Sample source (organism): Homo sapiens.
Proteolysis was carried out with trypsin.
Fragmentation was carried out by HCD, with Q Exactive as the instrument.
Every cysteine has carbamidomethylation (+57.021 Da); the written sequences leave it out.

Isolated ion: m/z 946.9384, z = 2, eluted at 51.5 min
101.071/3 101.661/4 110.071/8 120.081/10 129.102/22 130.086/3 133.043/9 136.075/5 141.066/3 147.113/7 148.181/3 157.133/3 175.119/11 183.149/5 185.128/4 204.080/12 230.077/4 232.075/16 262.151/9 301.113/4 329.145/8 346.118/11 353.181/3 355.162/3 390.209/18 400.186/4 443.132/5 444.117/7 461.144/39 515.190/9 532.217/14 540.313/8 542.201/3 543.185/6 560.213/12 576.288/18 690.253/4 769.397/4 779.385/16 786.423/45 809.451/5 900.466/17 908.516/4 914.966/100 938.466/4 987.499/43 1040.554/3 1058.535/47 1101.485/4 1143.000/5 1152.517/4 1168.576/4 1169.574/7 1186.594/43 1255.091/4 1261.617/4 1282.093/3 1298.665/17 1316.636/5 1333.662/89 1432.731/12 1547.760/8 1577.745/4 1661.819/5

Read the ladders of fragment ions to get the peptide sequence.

At charge 2+, a precursor m/z of 946.9384 gives a neutral mass of 1891.862 Da.

y ions, from the C-terminus, starting at water plus a proton (19.018):
y1 175.119: +156.101 = R
y2 262.151: +87.032 = S
y3 390.209: +128.058 = Q
y4 576.288: +186.079 = W
y6 786.423: +210.135 = a gap, perhaps L/I + P
y7 900.466: +114.043 = N
y8 987.499: +87.033 = S
y9 1058.535: +71.036 = A
y10 1186.594: +128.059 = Q
y11 1333.662: +147.068 = F
y12 1432.731: +99.069 = V
y13 1547.760: +115.029 = D
Between the last y ion and the whole peptide (MH+): 345.11 = unidentified residues

From a start of one proton (1.007), the b ions read from the N-terminal end:
b2 232.075: +231.068 = a gap, perhaps A + C(+57.02)
b3 346.118: +114.043 = N
b4 461.144: +115.026 = D
b5 560.213: +99.069 = V

Partial sequence: [231.068 Da]NDVFQASN[210.135 Da]WQSR.

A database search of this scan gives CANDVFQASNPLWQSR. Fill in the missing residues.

231.068: C[Carbamidomethyl]A, 231.068 by calculation
210.135: PL, 210.137 by calculation
Calculated mass 1891.864 Da; observed 1891.862 Da.

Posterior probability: 0.99
Interpreted peaks: 101.071 imm. Q; 120.081 imm. F; 133.043 a1; 175.119 y1; 204.080 a2; 230.077 int ND; 232.075 b2; 262.151 y2; 301.113 int AND; 329.145 int NDV; 346.118 b3; 390.209 y3; 443.132 b4-H2O; 444.117 b4-NH3; 461.144 b4; 532.217 a5; 542.201 b5-H2O; 543.185 b5-NH3; 560.213 b5; 576.288 y4; 690.253 b6-NH3; 769.397 y6-NH3; 786.423 y6; 900.466 y7; 987.499 y8; 1058.535 y9; 1168.576 y10-H2O; 1169.574 y10-NH3; 1186.594 y10; 1316.636 y11-NH3; 1333.662 y11; 1432.731 y12; 1547.760 y13